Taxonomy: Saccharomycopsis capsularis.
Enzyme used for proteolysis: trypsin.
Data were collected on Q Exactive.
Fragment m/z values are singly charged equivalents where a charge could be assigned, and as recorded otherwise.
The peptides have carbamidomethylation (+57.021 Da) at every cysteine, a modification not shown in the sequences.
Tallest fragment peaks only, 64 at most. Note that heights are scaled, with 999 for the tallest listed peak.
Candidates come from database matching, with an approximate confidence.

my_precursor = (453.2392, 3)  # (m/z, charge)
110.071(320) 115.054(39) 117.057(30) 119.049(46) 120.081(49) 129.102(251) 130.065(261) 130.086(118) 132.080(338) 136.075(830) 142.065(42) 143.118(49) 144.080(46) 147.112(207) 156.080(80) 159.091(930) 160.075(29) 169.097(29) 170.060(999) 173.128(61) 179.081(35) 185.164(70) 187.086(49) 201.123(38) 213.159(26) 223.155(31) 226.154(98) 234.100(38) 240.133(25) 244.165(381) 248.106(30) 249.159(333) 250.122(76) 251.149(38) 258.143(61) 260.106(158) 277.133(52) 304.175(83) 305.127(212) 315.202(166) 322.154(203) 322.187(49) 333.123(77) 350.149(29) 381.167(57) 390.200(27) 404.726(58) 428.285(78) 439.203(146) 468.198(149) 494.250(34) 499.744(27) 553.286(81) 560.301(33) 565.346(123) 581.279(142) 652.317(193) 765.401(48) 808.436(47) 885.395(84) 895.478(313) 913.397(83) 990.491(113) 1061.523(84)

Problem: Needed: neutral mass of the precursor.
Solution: First m/z − 1.00728, then × 3: 1356.696 Da.

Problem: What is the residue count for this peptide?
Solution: The peptide is 11 residues long.

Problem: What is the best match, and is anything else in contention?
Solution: WYLSGWHIAPK (99%)

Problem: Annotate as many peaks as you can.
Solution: y1 at 147.112 | y2 at 244.165 | y3 at 315.202 | y4 at 428.285 | y5 at 565.346 | y7²⁺ at 404.726 | y8 at 895.478 | b2 at 350.149 | y1-H2O at 129.102 | y1-NH3 at 130.086 | y2-H2O at 226.154 | a2 at 322.154 | internal-AP at 169.097 | internal-LS-CO at 173.128 | internal-LS at 201.123 | internal-HI-CO at 223.155 | internal-LSG-H2O at 240.133 | internal-HI at 251.149 | internal-LSG at 258.143 | internal-HIA at 322.187 | internal-GWH at 381.167 | internal-SGWH at 468.198 | internal-GWHI at 494.250 | immonium H at 110.071 | immonium Y at 136.075 | immonium W at 159.091